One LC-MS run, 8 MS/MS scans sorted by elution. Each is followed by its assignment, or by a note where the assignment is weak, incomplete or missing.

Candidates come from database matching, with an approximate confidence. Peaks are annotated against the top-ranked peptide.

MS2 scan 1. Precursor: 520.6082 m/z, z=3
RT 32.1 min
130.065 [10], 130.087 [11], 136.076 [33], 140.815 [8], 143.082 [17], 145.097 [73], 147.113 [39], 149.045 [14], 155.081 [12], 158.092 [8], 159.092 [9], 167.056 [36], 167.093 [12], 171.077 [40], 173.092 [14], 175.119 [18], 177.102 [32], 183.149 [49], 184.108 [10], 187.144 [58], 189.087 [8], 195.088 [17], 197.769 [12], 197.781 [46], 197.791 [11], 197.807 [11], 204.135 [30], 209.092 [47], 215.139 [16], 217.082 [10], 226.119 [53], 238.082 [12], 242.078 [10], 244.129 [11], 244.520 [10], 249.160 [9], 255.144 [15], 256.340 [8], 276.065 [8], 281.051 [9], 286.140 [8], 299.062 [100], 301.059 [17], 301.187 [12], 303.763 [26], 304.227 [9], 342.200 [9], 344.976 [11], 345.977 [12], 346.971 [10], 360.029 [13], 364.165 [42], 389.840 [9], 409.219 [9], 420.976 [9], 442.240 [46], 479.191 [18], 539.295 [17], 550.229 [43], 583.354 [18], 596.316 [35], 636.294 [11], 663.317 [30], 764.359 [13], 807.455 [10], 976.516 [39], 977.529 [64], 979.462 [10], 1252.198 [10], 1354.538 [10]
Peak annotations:
147.113: y1 +K
204.135: y2 +G
364.165: y3 +C(+57.02)
479.191: y4 +D
550.229: y5 +A
663.317: y6 +I
764.359: y7 +T
244.129: b2 +DK
130.087: y1-NH3
226.119: b2-H2O
Candidate: DKPLKDVTIADC(+57.02)GK 99%

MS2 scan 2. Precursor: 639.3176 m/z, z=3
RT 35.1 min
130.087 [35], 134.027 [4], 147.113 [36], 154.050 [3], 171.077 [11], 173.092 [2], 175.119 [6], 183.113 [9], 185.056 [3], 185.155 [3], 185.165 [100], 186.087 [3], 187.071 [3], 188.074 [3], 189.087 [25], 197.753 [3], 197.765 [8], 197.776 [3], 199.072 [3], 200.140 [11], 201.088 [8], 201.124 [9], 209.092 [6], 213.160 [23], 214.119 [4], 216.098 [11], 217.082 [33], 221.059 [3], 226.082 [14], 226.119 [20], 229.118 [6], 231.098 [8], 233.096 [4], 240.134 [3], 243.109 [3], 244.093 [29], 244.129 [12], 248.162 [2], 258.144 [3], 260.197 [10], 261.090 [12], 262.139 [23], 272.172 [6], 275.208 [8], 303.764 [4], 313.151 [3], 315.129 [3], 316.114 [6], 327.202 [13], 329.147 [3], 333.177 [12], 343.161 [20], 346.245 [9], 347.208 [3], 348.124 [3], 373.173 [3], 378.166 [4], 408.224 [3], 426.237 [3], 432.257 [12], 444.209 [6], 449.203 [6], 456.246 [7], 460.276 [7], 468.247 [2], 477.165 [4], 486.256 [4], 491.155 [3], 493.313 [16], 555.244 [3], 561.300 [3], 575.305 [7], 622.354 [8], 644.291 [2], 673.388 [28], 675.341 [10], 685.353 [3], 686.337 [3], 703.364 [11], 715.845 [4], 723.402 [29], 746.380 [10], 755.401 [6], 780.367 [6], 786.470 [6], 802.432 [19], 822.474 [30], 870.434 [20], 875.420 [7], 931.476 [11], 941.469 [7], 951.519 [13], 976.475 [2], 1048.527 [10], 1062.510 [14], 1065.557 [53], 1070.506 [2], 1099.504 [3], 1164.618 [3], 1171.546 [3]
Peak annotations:
147.113: y1 +K
262.139: y2 +D
333.177: y3 +A
715.845: y13 2+
780.367: y14 2+ +E
229.118: b2 +LD
486.256: b4 +KE
130.087: y1-NH3
244.129: y2-H2O
444.209: y4-H2O
644.291: y6-NH3
468.247: b4-H2O
201.124: a2
Candidate: LDKENAIDRAEQAEADK 45%; alternatively LDKENALDRAEQAEADK 45%

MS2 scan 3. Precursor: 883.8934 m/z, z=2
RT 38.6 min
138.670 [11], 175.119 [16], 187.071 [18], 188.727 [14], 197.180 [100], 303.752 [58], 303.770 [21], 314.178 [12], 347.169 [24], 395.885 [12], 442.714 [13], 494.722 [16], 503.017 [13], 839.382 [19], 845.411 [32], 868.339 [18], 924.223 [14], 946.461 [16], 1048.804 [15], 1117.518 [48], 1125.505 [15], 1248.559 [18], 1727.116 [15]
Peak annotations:
175.119: y1 +R
347.169: y3 +GD
845.411: y9
946.461: y10 +T
1117.518: y12 +GN
1248.559: y13 +M
187.071: b2 +GE
Candidate: GEQGFMGNTGPTGSVGDR 90%

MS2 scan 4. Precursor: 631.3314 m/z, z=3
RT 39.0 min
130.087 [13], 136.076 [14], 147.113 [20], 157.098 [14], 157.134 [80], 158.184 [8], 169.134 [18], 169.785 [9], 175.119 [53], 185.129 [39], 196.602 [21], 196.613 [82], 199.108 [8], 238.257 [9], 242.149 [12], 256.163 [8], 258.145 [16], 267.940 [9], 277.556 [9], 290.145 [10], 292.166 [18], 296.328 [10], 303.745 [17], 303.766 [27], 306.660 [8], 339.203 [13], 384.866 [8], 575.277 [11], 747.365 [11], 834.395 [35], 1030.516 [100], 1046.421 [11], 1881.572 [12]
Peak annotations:
175.119: y1 +R
290.145: y2 +D
575.277: y5 +GVE
747.365: y7 +AT
834.395: y8 +S
1030.516: y10 +PV
185.129: b2 +AL
157.134: a2
157.098: internal GV
258.145: internal TGV
292.166: internal YK
136.076: imm(Y)
Candidate: ALTGVEYKPVSATGVEDR 90%

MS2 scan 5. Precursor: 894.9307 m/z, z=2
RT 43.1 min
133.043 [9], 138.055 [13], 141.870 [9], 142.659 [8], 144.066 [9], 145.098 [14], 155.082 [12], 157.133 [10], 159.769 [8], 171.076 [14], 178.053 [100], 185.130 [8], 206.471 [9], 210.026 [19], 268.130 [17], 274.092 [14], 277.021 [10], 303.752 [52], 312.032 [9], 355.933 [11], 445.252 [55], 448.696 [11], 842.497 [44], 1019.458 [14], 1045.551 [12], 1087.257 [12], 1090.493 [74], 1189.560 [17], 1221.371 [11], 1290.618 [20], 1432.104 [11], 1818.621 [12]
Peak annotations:
445.252: y5
1019.458: y10
1090.493: y11 +A
1189.560: y12 +V
1290.618: y13 +T
185.130: b2 +LA
157.133: a2
133.043: imm(C(cam))
Candidate: LAGEGATVAAC(+57.02)DLDGAAAR 90%

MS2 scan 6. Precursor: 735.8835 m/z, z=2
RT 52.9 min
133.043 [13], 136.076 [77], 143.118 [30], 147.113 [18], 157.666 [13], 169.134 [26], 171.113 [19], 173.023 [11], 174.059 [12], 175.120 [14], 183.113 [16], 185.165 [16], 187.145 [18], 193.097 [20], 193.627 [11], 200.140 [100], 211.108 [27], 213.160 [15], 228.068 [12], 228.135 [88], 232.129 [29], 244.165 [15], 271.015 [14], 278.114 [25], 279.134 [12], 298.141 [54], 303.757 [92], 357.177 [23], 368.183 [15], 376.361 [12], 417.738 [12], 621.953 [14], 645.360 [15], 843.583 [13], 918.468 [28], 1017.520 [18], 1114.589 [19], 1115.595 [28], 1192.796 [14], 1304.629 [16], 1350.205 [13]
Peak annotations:
147.113: y1 +K
244.165: y2 +P
645.360: y6
918.468: y8 +SW
1017.520: y9 +V
1114.589: y10 +P
228.135: b2 +NL
357.177: b3 +E
211.108: b2-NH3
200.140: a2
Candidate: NLEPVSWSSLNPK 99%

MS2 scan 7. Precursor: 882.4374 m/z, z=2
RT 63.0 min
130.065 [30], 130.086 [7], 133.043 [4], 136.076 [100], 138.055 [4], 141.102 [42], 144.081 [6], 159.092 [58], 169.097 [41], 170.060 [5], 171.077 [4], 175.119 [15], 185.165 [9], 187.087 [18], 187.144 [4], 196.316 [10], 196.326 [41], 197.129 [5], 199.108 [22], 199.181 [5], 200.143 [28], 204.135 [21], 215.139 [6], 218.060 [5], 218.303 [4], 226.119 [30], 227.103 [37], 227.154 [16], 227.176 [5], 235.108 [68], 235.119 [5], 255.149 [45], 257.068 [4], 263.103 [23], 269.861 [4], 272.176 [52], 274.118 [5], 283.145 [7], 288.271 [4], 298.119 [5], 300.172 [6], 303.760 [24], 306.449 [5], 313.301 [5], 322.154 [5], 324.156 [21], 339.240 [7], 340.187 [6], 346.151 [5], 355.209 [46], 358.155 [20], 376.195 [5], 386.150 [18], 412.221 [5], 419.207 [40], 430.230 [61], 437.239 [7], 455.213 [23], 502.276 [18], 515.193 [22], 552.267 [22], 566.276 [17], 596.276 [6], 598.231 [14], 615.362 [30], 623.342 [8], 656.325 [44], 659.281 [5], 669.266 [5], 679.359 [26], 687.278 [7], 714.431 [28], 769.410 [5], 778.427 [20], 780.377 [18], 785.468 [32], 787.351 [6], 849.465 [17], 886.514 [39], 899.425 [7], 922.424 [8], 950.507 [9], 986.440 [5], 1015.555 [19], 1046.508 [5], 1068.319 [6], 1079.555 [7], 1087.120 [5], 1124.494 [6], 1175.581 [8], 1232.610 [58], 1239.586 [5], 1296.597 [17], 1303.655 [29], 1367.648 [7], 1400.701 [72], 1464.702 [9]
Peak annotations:
175.119: y1 +R
322.154: y2 +M(+15.99)
419.207: y3 +P
566.276: y4 +F
679.359: y5 +L
778.427: y6 +V
849.465: y7 +A
950.507: y8 +T
1079.555: y9 +E
1239.586: y10 +C(+57.02)
1296.597: y11 +G
1367.648: y12 +A
1464.702: y13 +P
300.172: b2 +WL
986.440: b9
355.209: y3-CH4SO
502.276: y4-CH4SO
615.362: y5-CH4SO
714.431: y6-CH4SO
785.468: y7-CH4SO
886.514: y8-CH4SO
1015.555: y9-CH4SO
1175.581: y10-CH4SO
1232.610: y11-CH4SO
1303.655: y12-CH4SO
1400.701: y13-CH4SO
272.176: a2
133.043: imm(C(cam))
159.092: imm(W)
Candidate: WLPAGC(+57.02)ETAVLFPM(+15.99)R 99%

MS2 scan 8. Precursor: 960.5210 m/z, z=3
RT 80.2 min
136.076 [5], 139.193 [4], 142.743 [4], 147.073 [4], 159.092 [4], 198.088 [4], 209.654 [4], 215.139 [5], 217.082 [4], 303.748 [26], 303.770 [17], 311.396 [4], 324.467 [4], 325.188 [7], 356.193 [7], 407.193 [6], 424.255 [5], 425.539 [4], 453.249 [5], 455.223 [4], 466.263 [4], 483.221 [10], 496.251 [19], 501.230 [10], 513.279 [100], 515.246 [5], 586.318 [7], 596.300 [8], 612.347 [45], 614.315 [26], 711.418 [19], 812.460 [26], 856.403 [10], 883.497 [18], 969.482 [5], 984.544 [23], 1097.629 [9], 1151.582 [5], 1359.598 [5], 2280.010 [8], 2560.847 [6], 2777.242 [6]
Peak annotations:
513.279: y5
612.347: y6 +V
711.418: y7 +V
812.460: y8 +T
883.497: y9 +A
984.544: y10 +T
1097.629: y11 +L
501.230: b6
614.315: b7 +I
496.251: y5-NH3
483.221: b6-H2O
596.300: b7-H2O
586.318: a7
215.139: internal LT
217.082: internal SE
325.188: internal PIN
424.255: internal PINV
Candidate: VGSAADIPINVSETDLSLLTATVVPPSGR 90%

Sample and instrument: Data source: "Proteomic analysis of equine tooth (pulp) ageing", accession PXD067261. The sample was sourced from Equus caballus. Recorded for this sample: material: dental pulp of cheek tooth; extract: guanidine hydrochloride extract. Digestion: trypsin. MS used: Q Exactive HF.